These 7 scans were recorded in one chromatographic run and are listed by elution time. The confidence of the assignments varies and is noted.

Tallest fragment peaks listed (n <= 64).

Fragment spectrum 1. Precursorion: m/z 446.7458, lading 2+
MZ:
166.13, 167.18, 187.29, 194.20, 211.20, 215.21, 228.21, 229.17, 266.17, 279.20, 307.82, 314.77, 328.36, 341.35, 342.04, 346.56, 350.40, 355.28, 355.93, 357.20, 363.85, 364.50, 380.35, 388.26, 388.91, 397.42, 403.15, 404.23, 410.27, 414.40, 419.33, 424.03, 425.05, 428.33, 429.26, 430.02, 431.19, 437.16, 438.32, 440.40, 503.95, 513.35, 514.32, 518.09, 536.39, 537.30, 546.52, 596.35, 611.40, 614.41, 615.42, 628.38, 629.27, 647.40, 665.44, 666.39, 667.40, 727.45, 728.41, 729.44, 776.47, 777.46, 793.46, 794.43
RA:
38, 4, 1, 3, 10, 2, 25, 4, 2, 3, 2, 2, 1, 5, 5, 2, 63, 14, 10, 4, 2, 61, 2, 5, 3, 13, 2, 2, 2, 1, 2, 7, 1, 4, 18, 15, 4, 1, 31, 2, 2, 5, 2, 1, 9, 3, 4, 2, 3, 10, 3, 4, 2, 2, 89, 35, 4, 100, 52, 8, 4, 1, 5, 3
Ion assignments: 166.13 y1 +F, 279.20 y2 +I, 536.39 y4 +RT, 665.44 y5 +E, 793.46 y6 +Q, 397.42 y6^2, 228.21 b2 +VQ, 357.20 b3 +E, 513.35 b4 +R, 614.41 b5 +T, 727.45 b6 +I, 364.50 b6^2, 647.40 y5-H2O, 776.47 y6-NH3, 211.20 b2-NH3, 355.28 b6-H2O^2, 514.32 b4 iso1, 537.30 y4 iso1, 615.42 b5 iso1, 666.39 y5 iso1, 728.41 b6 iso1, 777.46 y6-NH3 iso1, 794.43 y6 iso1
Proposed sequence: VQERTIF
ID confidence: 95%
Also possible: none found
Precursor mass error: -4.9 ppm | Protein: Green fluorescent protein (GFP, P42212) | Order not fixed by the main ion series: none

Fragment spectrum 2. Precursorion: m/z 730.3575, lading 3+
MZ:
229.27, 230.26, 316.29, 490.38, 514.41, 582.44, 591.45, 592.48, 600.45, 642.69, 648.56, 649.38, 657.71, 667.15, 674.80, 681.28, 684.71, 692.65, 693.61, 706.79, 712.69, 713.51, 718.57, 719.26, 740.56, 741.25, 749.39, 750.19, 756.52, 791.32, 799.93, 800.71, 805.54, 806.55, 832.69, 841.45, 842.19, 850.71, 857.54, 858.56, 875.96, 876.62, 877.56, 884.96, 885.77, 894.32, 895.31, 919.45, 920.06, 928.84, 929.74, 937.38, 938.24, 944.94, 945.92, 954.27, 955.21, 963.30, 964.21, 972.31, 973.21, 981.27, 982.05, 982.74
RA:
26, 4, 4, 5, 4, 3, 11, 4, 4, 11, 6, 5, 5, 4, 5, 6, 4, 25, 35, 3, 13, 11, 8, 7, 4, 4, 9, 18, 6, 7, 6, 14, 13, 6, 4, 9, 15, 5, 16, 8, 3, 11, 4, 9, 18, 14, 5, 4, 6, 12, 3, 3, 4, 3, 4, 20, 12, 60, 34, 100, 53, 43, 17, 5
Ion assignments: 229.27 y2 +PL, 316.29 y3 +S, 490.38 y5 +SS, 591.45 y6 +T, 805.54 y8 +LT, 876.62 y9 +A, 514.41 b7, 756.52 b9 +QN, 857.54 b10 +T, 600.45 b14^2, 749.39 b17^2 +NAL, 850.71 b19^2 +TT, 894.32 b20^2 +S, 981.27 b22^2 +SS, 841.45 b19-H2O^2, 884.96 b20-H2O^2, 928.84 b21-H2O^2, 972.31 b22-H2O^2, 592.48 y6 iso1, 806.55 y8 iso1, 877.56 y9 iso1
Proposed sequence: AAAASAAQNTPSGTNALTTSSSPL
ID confidence: 99%
Also possible: none found
Precursor mass error: -4.6 ppm | Protein: CUGBP Elav-like family member 1 (CELF1, Q92879) | Order not fixed by the main ion series: A1-A7, Q8-N9, P11-T14, P23-L24

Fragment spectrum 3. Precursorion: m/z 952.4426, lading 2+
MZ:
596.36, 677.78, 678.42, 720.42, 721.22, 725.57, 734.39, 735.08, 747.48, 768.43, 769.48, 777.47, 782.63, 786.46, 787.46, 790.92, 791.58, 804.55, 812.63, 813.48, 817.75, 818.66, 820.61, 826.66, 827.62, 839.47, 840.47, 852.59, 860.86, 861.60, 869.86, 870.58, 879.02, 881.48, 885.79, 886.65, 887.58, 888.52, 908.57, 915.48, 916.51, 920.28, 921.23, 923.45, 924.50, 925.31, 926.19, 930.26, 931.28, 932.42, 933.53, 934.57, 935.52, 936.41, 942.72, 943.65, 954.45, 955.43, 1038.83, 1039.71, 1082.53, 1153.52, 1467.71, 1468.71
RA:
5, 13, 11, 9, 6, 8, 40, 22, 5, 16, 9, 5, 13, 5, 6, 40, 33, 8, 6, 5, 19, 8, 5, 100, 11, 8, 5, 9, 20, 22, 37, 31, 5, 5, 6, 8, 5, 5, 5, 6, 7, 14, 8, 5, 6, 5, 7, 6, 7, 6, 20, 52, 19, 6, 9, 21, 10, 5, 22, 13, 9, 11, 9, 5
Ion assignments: 596.36 b5, 768.43 b7 +GD, 839.47 b8 +A, 954.45 b9 +D, 1082.53 b10 +Q, 1153.52 b11 +A, 677.78 b13^2 +SN, 1467.71 b14 +I, 790.92 b15^2 +L, 826.66 b16^2 +A, 869.86 b17^2 +S, 804.55 y8-H2O, 933.53 y9-NH3, 734.39 b14^2 or y7-NH3, 943.65 prec-H2O^2, 769.48 b7 iso1, 840.47 b8 iso1, 955.43 b9 iso1, 1468.71 b14 iso1
Proposed sequence: SSQHRGDADQASNILASF
ID confidence: 99%
Also possible: none found
Precursor mass error: -6.0 ppm | Protein: Matrin-3 (MATR3, P43243) | Order not fixed by the main ion series: S1-R5, G6-D7, S12-N13

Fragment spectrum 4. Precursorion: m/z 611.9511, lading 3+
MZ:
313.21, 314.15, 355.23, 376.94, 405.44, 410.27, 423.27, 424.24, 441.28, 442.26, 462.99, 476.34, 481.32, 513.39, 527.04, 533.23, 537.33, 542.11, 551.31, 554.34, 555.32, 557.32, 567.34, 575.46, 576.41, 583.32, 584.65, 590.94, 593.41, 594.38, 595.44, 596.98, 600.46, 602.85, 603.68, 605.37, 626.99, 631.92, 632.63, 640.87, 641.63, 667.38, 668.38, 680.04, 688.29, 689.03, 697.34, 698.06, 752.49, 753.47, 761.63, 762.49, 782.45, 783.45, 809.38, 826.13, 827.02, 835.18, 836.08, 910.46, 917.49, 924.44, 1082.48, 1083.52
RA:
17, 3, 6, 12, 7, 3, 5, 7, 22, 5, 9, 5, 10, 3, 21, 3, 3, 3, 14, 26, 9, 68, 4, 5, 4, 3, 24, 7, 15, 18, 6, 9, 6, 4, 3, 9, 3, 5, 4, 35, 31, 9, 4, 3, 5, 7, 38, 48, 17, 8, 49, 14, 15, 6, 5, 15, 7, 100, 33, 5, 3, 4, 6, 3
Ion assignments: 313.21 y2 +M[Oxidation]F, 441.28 y3 +Q, 554.34 y4 +L, 667.38 y5 +L, 782.45 y6 +D, 910.46 y7 +Q, 1082.48 y9 +GD, 476.34 b4, 605.37 b5 +E, 752.49 b6 +F, 376.94 b6^2, 809.38 b7 +G, 405.44 b7^2, 924.44 b8 +D, 462.99 b8^2, 527.04 b9^2 +Q, 584.65 b10^2 +D, 640.87 b11^2 +L, 697.34 b12^2 +L, 761.63 b13^2 +Q, 835.18 b14^2 +M[Oxidation], 423.27 y3-H2O, 424.24 y3-NH3, 537.33 y4-NH3, 826.13 b14-H2O^2, 442.26 y3 iso1, 555.32 y4 iso1, 668.38 y5 iso1, 753.47 b6 iso1, 783.45 y6 iso1, 1083.52 y9 iso1
Proposed sequence: HLPQEFGDQDLLQM[Oxidation]F
ID confidence: 50%
Also possible: HLPQEFGDQDILQM[Oxidation]F (confidence 50%)
Leucine and isoleucine cannot be told apart here.

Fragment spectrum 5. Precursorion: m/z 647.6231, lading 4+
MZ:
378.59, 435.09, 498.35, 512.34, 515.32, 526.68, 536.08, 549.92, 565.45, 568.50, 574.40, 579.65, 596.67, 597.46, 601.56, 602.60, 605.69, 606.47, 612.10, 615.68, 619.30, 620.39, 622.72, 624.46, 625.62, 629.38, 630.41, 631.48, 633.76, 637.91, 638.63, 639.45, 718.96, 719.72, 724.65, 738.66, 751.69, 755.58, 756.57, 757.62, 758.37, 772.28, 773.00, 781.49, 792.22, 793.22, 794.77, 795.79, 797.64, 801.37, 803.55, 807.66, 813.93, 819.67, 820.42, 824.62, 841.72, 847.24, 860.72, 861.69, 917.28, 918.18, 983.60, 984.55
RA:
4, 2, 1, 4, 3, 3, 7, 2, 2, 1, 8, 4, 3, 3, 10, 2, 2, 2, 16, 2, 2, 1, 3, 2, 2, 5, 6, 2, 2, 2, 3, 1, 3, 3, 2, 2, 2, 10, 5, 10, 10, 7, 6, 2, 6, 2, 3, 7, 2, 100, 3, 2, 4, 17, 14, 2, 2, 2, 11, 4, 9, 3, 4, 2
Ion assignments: 755.58 y7, 983.60 y9 +DL, 801.37 y23^3, 860.72 b17^2, 917.28 b18^2 +L, 612.10 b18^3, 757.62 b22^3, 819.67 b24^3 +EG, 758.37 b15-H2O^2, 756.57 y7 iso1, 984.55 y9 iso1
Proposed sequence: SVSPVVRVAVEAKNPADLPKLVEGL
ID confidence: 99%
Also possible: none found
Precursor mass error: -4.3 ppm | Protein: Elongation factor 2 (EEF2, P13639) | Order not fixed by the main ion series: S1-V2, S3-A16, P19-V22, E23-G24

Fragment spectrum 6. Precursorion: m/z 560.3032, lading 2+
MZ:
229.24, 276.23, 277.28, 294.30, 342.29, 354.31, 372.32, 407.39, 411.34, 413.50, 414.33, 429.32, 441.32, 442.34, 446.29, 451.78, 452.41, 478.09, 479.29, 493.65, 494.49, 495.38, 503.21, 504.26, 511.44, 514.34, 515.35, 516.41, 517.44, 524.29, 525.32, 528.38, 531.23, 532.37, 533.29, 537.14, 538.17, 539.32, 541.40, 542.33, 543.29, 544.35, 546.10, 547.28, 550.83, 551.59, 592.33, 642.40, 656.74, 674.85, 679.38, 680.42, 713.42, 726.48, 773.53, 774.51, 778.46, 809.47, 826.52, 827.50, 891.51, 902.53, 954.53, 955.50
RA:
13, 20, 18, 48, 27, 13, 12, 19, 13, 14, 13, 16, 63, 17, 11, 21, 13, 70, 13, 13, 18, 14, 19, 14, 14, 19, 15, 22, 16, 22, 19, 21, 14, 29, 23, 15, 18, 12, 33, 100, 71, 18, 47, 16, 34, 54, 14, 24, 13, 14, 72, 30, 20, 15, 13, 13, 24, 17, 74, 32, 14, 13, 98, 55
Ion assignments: 294.30 y2 +QF, 407.39 y3 +I, 592.33 y5 +NA, 679.38 y6 +S, 778.46 y7 +V, 891.51 y8 +L, 229.24 b2 +DL, 342.29 b3 +L, 441.32 b4 +V, 528.38 b5 +S, 642.40 b6 +N, 713.42 b7 +A, 826.52 b8 +I, 954.53 b9 +Q, 276.23 y2-H2O, 809.47 b8-NH3, 551.59 prec-H2O^2, 442.34 b4 iso1, 680.42 y6 iso1, 827.50 b8 iso1, 955.50 b9 iso1
Proposed sequence: DLLVSNAIQF
ID confidence: 99%
Also possible: none found
Precursor mass error: -4.8 ppm | Protein: Exportin-2 (CSE1L, P55060) | Order not fixed by the main ion series: D1-L2

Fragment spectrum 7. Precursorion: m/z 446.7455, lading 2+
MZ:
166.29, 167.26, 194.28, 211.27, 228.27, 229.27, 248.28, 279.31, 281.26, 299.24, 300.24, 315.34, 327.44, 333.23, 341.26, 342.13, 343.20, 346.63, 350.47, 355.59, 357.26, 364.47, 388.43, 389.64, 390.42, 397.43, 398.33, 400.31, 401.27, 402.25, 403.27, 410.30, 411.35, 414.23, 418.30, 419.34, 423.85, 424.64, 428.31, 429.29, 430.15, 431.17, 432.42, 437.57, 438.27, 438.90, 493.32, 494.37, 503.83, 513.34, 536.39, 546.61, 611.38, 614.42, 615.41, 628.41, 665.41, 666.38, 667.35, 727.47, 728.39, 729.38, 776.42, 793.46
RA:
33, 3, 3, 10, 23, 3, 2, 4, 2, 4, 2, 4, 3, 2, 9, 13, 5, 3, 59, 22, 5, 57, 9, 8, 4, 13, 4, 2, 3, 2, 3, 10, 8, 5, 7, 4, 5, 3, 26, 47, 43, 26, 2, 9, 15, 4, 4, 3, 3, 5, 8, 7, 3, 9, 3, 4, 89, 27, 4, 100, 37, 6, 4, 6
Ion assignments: 166.29 y1 +F, 279.31 y2 +I, 536.39 y4 +RT, 665.41 y5 +E, 793.46 y6 +Q, 397.43 y6^2, 228.27 b2 +VQ, 357.26 b3 +E, 513.34 b4 +R, 614.42 b5 +T, 727.47 b6 +I, 364.47 b6^2, 776.42 y6-NH3, 388.43 y6-H2O^2, 211.27 b2-NH3, 615.41 b5 iso1, 666.38 y5 iso1, 728.39 b6 iso1
Proposed sequence: VQERTIF
ID confidence: 90%
Also possible: none found
Precursor mass error: -5.6 ppm | Protein: Green fluorescent protein (GFP, P42212) | Order not fixed by the main ion series: none

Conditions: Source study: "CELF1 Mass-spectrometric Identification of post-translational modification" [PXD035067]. The sample material stems from Homo sapiens. The study asks how phosphorylation controls the stability of the RNA-binding protein CELF1 during epithelial-to-mesenchymal transition of breast epithelial cells. GFP-tagged CELF1 was expressed in MCF-10A cells treated with TGF-beta and the proteasome inhibitor MG-132, pulled down with GFP-trap, gel-purified and digested separately with trypsin or chymotrypsin to map post-translational modification sites. Sample conditions: strain: MCF-10A; material: cells, GFP-CELF1 immunoprecipitate gel band; genotype: overexpression of GFP-tagged wild-type CELF1; extract: chymotrypsin digest. Protease for the digest: chymotrypsin. Acquisition details: instrument Orbitrap Fusion Lumos, fragmentation CID. Fragments were measured at unit resolution, so match them within 0.5 m/z.